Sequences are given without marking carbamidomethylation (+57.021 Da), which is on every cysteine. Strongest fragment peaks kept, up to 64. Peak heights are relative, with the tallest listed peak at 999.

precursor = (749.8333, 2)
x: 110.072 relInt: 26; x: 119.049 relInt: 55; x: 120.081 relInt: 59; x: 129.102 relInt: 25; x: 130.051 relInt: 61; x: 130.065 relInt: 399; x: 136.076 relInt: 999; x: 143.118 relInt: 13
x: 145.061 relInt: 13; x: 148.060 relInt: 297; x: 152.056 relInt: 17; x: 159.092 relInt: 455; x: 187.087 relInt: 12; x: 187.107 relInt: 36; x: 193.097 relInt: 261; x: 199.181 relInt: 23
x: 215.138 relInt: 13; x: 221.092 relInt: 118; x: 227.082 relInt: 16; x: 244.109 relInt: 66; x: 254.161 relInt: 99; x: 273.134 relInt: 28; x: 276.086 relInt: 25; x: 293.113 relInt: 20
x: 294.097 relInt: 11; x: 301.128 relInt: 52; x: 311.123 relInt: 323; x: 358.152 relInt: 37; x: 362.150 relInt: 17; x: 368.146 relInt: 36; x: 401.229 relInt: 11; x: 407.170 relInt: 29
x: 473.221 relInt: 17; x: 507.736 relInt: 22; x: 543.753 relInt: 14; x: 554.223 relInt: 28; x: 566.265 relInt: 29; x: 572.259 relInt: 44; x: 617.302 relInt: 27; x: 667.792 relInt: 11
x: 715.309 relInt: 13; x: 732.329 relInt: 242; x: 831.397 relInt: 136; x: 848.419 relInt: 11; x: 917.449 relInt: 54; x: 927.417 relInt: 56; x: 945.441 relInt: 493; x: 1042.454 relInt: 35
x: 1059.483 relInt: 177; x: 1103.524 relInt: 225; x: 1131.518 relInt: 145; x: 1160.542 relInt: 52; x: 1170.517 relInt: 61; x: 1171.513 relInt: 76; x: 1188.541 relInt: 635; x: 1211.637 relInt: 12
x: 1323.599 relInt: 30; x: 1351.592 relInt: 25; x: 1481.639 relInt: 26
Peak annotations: 148.060 (y1 +E), 311.123 (y2 +Y), 368.146 (y3 +G), 554.223 (y4 +W), 254.161 (b2 +RP), 401.229 (b3 +F), 617.302 (b5 +SE), 732.329 (b6 +D), 831.397 (b7 +V), 945.441 (b8 +N), 473.221 (b8(2+)), 1131.518 (b9 +W), 566.265 (b9(2+)), 1188.541 (b10 +G), 1351.592 (b11 +Y), 130.051 (y1-H2O), 293.113 (y2-H2O), 715.309 (b6-NH3), 358.152 (b6-NH3(2+)), 1171.513 (b10-NH3), 667.792 (b11-NH3(2+)), 917.449 (a8), 1103.524 (a9), 1160.542 (a10), 193.097 (internal GY-CO), 221.092 (internal GY), 244.109 (internal WG), 273.134 (internal NW-CO), 301.128 (internal NW), 407.170 (internal WGY), 120.081 (immonium F), 136.076 (immonium Y), 159.092 (immonium W)
Peptide call: RPFSEDVNWGYE (prob. 0.99)
Theoretical neutral mass: 1497.6525 Da; Error: -0.3 ppm; Bonds covered: 9 of 11; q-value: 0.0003; Protein: Secretogranin-1 (Chgb, P16014); Position in protein: 574-585; Protein's organism: Mus musculus; Precursor neutral mass: 1497.652 Da; Termini: one end was not made by the enzyme; Residues whose order the peaks leave open: R1-P2, S4-E5

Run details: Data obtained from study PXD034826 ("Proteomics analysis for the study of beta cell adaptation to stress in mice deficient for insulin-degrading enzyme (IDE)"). Species: Mus musculus. The sample: strain: NOD; material: pancreatic islets. The peptides result from digestion with trypsin. Acquired on timsTOF. Where isotope peaks gave a fragment's charge, it was converted to its singly charged m/z.